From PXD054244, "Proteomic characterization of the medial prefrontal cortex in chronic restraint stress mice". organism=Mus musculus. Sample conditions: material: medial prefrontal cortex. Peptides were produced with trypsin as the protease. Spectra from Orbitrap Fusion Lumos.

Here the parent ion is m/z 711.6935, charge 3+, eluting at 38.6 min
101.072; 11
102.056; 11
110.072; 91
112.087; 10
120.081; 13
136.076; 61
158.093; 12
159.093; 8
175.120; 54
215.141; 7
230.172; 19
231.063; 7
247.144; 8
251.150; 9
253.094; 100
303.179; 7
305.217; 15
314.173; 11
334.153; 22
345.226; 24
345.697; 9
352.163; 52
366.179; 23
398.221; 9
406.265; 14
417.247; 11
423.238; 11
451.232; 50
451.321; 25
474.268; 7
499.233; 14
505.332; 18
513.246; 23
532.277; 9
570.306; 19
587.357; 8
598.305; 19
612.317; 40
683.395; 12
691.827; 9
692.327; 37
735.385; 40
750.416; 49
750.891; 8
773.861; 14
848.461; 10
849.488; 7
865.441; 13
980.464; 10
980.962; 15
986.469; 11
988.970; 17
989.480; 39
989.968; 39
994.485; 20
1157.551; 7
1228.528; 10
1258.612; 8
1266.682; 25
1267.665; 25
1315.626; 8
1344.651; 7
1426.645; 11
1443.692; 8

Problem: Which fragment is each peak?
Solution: 101.07 = Imm-Q; 102.06 = Imm-E; 112.09 = Imm-R-NH3; 136.08 = Imm-Y; 158.09 = y(1)-NH3; 175.12 = y(1); 305.22 = cleaved tag; 345.23 = y(3); 345.70 = b(3)++; 474.27 = y(4); 587.36 = y(5); 692.33 = b(9)++; 750.42 = y(6); 773.86 = b(10)++; 865.44 = y(7); 994.49 = y(8); 1157.55 = y(9); 1258.61 = y(10); 1315.63 = y(11); 1426.65 = y(12)-NH3; 1443.69 = y(12)

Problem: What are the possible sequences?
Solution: (tmtpro)-NRDQGTYEDYLEGLR
Confidence: 99%
Lower-ranked matches: none found

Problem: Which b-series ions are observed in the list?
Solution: b3, b9 and b10.